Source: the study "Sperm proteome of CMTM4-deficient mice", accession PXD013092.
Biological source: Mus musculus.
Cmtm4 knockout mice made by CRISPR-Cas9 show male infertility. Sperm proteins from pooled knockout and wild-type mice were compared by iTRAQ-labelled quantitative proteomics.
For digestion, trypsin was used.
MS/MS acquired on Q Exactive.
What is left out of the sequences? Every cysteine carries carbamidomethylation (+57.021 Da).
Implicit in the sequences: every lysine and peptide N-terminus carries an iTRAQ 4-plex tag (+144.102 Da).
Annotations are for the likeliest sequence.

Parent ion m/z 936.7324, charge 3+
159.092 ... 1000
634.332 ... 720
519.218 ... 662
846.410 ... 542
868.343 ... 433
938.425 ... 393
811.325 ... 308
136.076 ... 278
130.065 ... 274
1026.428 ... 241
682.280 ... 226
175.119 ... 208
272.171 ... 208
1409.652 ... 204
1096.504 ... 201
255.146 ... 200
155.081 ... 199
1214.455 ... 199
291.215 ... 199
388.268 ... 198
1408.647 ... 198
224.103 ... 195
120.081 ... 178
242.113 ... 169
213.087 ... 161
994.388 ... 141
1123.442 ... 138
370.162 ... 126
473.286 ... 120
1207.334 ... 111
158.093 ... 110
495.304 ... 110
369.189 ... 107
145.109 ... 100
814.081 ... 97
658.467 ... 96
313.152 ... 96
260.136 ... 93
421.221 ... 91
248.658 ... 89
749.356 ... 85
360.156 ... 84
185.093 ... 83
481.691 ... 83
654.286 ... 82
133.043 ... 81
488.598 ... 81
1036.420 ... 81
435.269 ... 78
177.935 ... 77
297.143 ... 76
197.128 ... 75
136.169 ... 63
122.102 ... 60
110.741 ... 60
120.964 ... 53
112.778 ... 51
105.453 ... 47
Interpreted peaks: 120.081 = immonium F, 133.043 = immonium C(cam), 136.076 = immonium Y, 145.109 = intact tag, 155.081 = PG internal, 158.093 = y1-NH3, 159.092 = immonium W, 175.119 = y1, 185.093 = PD-CO internal, 213.087 = PD internal, 224.103 = PGS-H2O internal, 242.113 = PGS internal, 255.146 = y2-NH3, 260.136 = b1, 272.171 = y2, 313.152 = TNP internal, 360.156 = PDF internal, 369.189 = y3-NH3, 519.218 = b4, 634.332 = y5, 654.286 = a5, 682.280 = b5, 749.356 = y6, 811.325 = b6, 846.410 = y7, 868.343 = b7, 1036.420 = b8-H2O, 1096.504 = y9, 1214.455 = b9, 1408.647 = y13, 1409.652 = y13 13C
Best candidate: DGSDYEGWCWPGSASYPDFTNPR - near certain
Elemental formula: C122[13C]3H166N31[15N]O41S; Precursor error: +2.6 ppm; Intensity explained: 70%; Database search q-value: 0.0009; Protein's organism: Mus musculus; Neutral mass: 2807.175 Da